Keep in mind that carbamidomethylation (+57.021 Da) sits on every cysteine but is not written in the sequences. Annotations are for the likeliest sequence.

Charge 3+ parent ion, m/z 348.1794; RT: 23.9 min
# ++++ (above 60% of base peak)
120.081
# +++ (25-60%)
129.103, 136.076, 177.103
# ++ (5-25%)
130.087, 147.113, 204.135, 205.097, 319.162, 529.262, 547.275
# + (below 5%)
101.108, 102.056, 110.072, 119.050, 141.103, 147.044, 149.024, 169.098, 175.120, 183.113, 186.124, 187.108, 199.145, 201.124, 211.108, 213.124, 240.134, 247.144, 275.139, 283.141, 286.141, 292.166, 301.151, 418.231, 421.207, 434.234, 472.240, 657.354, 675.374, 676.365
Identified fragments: y1 147.113; y2 204.135; y3 319.162; y4 418.231; y5 547.275; y6 675.374; b2 205.097; y1-H2O 129.103; y1-NH3 130.087; y2-H2O 186.124; y2-NH3 187.108; y3-H2O 301.151; y5-H2O 529.262; y6-H2O 657.354; a2 177.103; internal YK 292.166; internal YKE 421.207; internal KEVD 472.240; imm K 101.108; imm E 102.056; imm F 120.081; imm Y 136.076
Candidate: GFYKEVDGK [99%]
Theoretical neutral mass: 1041.5131 Da
Error: +3.1 ppm
Bond coverage: 7 of 8
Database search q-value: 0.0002
Protein match: Dipeptidase (HMPREF9195_00559, A0AA87NTU3)
Observed mass: 1041.516 Da
Order not fixed by the main ion series: G1-F2

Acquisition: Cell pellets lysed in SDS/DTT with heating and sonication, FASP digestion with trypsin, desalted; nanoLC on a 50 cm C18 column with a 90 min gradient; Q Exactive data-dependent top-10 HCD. Sample conditions: material: cell pellet. Proteins were subjected to digestion with trypsin. Source instrument: Q Exactive.